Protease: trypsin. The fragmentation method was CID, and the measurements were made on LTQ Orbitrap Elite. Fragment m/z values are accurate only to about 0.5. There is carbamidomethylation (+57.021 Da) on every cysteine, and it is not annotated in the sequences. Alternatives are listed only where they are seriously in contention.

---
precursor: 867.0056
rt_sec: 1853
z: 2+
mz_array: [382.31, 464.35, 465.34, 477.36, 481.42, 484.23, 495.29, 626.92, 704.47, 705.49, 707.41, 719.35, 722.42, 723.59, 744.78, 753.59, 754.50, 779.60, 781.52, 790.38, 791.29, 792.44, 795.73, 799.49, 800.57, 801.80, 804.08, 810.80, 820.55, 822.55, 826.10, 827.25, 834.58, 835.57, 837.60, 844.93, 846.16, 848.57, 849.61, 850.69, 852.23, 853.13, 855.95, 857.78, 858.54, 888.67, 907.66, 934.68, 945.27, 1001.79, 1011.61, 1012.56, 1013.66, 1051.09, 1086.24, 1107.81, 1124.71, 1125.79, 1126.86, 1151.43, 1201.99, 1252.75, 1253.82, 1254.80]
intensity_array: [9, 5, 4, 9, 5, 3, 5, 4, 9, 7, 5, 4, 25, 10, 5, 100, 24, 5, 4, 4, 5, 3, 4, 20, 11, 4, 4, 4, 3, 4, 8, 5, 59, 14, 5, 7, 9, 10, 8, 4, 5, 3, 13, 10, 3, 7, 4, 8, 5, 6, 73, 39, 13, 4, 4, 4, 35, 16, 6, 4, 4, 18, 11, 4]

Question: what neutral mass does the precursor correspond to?
First m/z − 1.00728, then × 2: 1731.997 Da.

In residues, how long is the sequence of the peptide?
Residues: 16.

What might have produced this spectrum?
LNPGVKLPDQNIAVVR, 99%

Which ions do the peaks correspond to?
799.49	y7
1011.61	y9
1124.71	y10
1252.75	y11
626.92	y11²⁺
753.59	y14²⁺
382.31	b4
481.42	b5
722.42	b7
934.68	b9
781.52	y7-H2O
464.35	b5-NH3
704.47	b7-H2O
723.59	b7 iso1
800.57	y7 iso1
1012.56	y9 iso1
1125.79	y10 iso1
1253.82	y11 iso1

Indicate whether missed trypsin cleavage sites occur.
Missed after K6; count 1.

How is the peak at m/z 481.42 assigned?
m/z 481.42 = b5; the first 5 residues (LNPGV), charge 1+.